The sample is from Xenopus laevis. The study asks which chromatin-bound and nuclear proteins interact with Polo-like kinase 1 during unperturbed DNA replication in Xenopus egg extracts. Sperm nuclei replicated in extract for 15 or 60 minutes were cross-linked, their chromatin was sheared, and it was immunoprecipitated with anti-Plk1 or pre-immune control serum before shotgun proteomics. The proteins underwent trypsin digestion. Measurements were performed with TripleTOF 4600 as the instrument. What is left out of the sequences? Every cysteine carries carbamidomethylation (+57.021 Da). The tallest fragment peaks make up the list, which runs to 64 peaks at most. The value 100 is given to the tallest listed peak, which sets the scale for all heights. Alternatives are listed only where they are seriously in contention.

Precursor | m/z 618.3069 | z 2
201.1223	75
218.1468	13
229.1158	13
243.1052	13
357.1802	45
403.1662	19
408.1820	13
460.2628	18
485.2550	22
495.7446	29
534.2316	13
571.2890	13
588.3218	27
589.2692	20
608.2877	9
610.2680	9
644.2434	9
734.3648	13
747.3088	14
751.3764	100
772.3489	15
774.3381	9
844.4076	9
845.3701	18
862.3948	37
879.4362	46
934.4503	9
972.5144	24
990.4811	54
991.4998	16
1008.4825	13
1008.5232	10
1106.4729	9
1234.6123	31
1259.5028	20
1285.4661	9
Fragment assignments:
* 218.1468 = y2
* 751.3764 = y6
* 879.4362 = y7
* 229.1158 = b2
* 357.1802 = b3
* 571.2890 = y5-NH3
* 862.3948 = y7-NH3
* 990.4811 = y8-NH3
* 495.7446 = y8-NH3++
* 201.1223 = a2
* 534.2316 = internal-QYQN
Suggested sequence: DLQQYQNQAK, probability 90%
Calculated monoisotopic mass: 1234.5942 Da; Explained intensity: 54%; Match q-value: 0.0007; Order not fixed by the main ion series: D1-L2, Y5-Q8, A9-K10